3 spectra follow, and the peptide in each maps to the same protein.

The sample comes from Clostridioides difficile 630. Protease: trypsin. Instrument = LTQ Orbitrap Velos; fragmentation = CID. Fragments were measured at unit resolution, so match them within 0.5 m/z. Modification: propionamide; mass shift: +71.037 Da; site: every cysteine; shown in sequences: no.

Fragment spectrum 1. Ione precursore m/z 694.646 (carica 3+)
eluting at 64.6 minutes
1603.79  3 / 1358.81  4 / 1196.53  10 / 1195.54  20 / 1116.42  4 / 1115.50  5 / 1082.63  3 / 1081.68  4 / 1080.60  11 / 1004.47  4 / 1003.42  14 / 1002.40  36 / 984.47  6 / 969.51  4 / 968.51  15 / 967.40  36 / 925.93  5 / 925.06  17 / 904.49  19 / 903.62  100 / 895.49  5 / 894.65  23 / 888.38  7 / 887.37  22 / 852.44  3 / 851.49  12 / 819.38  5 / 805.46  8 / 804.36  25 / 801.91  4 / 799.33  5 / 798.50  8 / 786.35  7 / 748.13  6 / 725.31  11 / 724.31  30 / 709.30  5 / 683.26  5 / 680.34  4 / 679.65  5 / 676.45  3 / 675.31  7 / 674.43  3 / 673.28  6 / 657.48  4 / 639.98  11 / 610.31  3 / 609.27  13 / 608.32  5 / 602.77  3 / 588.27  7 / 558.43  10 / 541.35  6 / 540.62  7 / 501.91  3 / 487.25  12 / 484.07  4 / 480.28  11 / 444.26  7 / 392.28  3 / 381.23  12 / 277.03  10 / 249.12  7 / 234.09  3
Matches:
  FEPITSEYLDYDEVM[Oxidation]SK: 99%
Assignments: {"y15²⁺": 903.62, "b8": 967.40, "y8": 1002.40, "y6": 724.31, "b7": 804.36, "y15-H2O²⁺": 894.65, "y7": 887.37, "b10": 1195.54, "b15²⁺": 925.06, "y8 13C": 1003.42, "y5": 609.27, "b14²⁺": 851.49, "y3": 381.23, "b4": 487.25, "y6 13C": 725.31, "y10²⁺": 639.98, "y4": 480.28, "b9": 1080.60, "y9²⁺": 558.43, "b2": 277.03, "b10 13C": 1196.53, "b7 13C": 805.46, "y13²⁺": 798.50, "y7 13C": 888.38, "y7²⁺": 444.26, "b5": 588.27, "b6": 675.31, "b7-H2O": 786.35, "a2": 249.12, "y8-H2O": 984.47, "y9": 1115.50, "b13²⁺": 801.91, "y9 13C": 1116.42, "b9 13C": 1081.68, "y2": 234.09, "y5 13C": 610.31, "y8²⁺": 501.91, "b6 13C": 676.45}

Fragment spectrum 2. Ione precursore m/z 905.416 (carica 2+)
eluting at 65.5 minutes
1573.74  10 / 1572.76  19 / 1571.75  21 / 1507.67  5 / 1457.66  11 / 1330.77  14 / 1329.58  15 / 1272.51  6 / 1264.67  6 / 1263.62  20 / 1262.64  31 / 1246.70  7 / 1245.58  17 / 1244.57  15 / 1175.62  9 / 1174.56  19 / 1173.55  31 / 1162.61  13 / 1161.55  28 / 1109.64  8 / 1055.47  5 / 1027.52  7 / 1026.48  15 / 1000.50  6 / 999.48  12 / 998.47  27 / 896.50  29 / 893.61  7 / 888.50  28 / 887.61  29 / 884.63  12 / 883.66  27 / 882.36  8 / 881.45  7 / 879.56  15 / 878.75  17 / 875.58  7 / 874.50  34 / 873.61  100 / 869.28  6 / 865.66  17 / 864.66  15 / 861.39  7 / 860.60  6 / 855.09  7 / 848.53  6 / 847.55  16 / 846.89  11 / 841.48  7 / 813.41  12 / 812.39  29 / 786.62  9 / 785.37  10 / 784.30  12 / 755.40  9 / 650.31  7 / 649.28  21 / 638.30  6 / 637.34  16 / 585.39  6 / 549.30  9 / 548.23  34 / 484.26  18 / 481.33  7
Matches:
  THNQGVFDVYTPEM[Oxidation]R: 99%
Assignments: {"y4": 548.23, "b11": 1262.64, "y9": 1173.55, "y6": 812.39, "precursor-H2O²⁺": 896.50, "b10": 1161.55, "b9": 998.47, "y5": 649.28, "y13": 1571.75, "b11 13C": 1263.62, "y9 13C": 1174.56, "y13 13C": 1572.76, "b11-NH3": 1245.58, "b6": 637.34, "y11": 1329.58, "b11-H2O": 1244.57, "y8": 1026.48, "y11 13C": 1330.77, "b10 13C": 1162.61, "b9 13C": 999.48, "y6 13C": 813.41, "b7": 784.30, "y12": 1457.66, "y13²⁺": 786.62, "y4 13C": 549.30, "b8-NH3": 882.36, "y8 13C": 1027.52, "b8-H2O": 881.45, "y5 13C": 650.31, "b11-NH3 13C": 1246.70, "y14²⁺": 855.09, "b4": 481.33, "b6 13C": 638.30, "y10": 1272.51}

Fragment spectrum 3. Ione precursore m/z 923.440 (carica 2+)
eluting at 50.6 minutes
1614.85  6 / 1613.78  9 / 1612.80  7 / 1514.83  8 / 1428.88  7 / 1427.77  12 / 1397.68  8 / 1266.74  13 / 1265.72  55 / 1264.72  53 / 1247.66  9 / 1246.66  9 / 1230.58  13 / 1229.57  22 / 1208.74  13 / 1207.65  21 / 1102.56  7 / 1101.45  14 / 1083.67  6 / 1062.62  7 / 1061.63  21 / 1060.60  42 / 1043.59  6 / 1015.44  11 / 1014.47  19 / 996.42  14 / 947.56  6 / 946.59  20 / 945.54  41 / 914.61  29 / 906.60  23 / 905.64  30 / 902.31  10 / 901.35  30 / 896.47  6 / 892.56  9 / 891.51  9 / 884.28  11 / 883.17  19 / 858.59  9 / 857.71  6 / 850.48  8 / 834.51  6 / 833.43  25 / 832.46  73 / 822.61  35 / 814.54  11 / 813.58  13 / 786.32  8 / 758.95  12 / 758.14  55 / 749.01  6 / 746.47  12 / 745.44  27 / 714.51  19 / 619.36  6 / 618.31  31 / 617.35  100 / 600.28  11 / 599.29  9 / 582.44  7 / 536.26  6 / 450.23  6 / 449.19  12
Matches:
  MAESYGFDISKPATNSK: 99%
Assignments: {"y6": 617.35, "y8": 832.46, "y14²⁺": 758.14, "y12": 1264.72, "y10": 1060.60, "y9": 945.54, "y15²⁺": 822.61, "y6 13C": 618.31, "b8": 901.35, "precursor-H2O²⁺": 914.61, "y7": 745.44, "y8 13C": 833.43, "b11": 1229.57, "y11": 1207.65, "y10 13C": 1061.63, "y9 13C": 946.59, "y13²⁺": 714.51, "b9": 1014.47, "b10": 1101.45, "b9-H2O": 996.42, "b11 13C": 1230.58, "y11 13C": 1208.74, "y15-H2O²⁺": 813.58, "y7 13C": 746.47, "y13": 1427.77, "y4": 449.19, "y6-NH3": 600.28, "b9 13C": 1015.44, "b8 13C": 902.31, "y12-NH3": 1247.66, "y12-H2O": 1246.66, "b15 13C": 1613.78, "y6-H2O": 599.29, "b13": 1397.68, "y14": 1514.83, "b7": 786.32, "b16²⁺": 850.48, "b15": 1612.80, "y13 13C": 1428.88, "b10 13C": 1102.56, "y10-NH3": 1043.59, "y14-H2O²⁺": 749.01}

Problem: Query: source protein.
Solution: Formate acetyltransferase (plfB, Q189V5).

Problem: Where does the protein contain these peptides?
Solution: THNQGVFDVYTPEMR (136-150), MAESYGFDISKPATNSK (225-241), FEPITSEYLDYDEVMSK (450-466).

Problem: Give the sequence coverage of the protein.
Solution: 49 of 743 amino acid residues (7%).